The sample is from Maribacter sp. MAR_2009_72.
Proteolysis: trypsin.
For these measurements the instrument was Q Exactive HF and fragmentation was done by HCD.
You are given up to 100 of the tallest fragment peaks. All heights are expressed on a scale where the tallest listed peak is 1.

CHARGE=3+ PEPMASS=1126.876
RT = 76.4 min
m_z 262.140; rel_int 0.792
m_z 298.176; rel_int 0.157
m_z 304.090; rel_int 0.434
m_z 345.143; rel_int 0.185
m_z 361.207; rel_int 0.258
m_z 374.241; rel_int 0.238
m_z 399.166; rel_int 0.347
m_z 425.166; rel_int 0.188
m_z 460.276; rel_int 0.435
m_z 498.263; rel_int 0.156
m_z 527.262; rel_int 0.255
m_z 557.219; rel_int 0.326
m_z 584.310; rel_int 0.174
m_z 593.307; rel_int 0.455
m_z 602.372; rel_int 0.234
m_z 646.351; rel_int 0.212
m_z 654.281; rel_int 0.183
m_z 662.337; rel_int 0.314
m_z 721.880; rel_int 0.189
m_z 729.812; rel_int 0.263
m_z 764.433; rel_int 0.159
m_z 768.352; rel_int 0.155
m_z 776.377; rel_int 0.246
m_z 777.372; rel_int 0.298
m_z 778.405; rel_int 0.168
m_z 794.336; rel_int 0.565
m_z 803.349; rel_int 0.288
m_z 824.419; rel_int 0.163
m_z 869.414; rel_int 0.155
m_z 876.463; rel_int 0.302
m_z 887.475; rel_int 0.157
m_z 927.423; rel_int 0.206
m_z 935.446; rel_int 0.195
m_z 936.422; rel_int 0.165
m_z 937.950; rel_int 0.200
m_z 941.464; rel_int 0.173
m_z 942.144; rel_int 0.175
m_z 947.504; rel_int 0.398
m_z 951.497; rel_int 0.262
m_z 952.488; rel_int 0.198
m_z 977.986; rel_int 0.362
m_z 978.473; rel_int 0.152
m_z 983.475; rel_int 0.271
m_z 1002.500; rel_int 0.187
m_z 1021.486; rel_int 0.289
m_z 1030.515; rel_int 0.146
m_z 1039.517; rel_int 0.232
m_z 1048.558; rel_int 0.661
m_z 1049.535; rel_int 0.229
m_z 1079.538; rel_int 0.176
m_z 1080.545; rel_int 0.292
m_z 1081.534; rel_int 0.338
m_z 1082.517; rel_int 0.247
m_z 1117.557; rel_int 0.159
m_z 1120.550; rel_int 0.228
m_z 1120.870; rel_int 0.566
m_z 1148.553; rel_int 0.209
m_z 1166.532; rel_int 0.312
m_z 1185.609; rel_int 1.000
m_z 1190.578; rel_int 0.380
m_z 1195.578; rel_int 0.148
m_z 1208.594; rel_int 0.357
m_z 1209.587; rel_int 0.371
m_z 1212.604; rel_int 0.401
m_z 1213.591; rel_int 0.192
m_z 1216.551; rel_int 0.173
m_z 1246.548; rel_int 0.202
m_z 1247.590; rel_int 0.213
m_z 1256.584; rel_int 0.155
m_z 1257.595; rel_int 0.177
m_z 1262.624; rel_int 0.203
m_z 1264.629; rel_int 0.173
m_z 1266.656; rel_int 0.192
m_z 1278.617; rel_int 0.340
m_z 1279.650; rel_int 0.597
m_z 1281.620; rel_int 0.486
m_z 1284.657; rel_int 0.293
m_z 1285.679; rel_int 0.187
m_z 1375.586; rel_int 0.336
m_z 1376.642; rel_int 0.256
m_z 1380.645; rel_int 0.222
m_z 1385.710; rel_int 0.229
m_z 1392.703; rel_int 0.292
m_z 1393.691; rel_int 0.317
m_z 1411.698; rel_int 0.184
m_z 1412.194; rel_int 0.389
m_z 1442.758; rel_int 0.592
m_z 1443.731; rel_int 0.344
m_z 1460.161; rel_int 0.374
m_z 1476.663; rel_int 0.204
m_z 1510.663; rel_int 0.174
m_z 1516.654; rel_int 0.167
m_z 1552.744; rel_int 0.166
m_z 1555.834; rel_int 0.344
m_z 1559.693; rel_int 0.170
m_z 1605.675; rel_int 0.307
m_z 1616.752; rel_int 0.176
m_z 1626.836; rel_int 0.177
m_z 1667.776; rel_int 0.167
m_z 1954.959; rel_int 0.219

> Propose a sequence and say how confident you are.
[Gln->pyro-Glu]-QTTENPWDKYETEFALGTVHTATISDVVDK - very high

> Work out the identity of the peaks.
262.140 (y2), 345.143 (int. TEN), 361.207 (y3), 399.166 (int. PWD), 425.166 (b4-H2O), 460.276 (y4), 527.262 (int. PWDK), 557.219 (b5), 584.310 (y11-H2O²⁺), 593.307 (y11²⁺), 654.281 (b6), 662.337 (y6), 721.880 (y14²⁺), 729.812 (b12-H2O²⁺), 778.405 (y15²⁺), 794.336 (b13-H2O²⁺), 803.349 (b13²⁺), 876.463 (y8), 887.475 (y17²⁺), 947.504 (y9), 1002.500 (y19²⁺), 1048.558 (y10), 1120.870 (prec-H2O³⁺), 1148.553 (y21²⁺), 1185.609 (y11), 1212.604 (y22²⁺), 1216.551 (b21²⁺), 1246.548 (b10), 1266.656 (y12-H2O), 1284.657 (y12), 1375.586 (b11), 1385.710 (y13), 1411.698 (y25²⁺), 1412.194 (y25²⁺ 13C), 1442.758 (y14), 1460.161 (b26²⁺), 1555.834 (y15), 1605.675 (b13), 1616.752 (b29²⁺)

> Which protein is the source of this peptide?
Small ribosomal subunit protein bS1 (SAMN05192540_0069, A0A1H4J1W1, Maribacter dokdonensis), residues 480 to 509.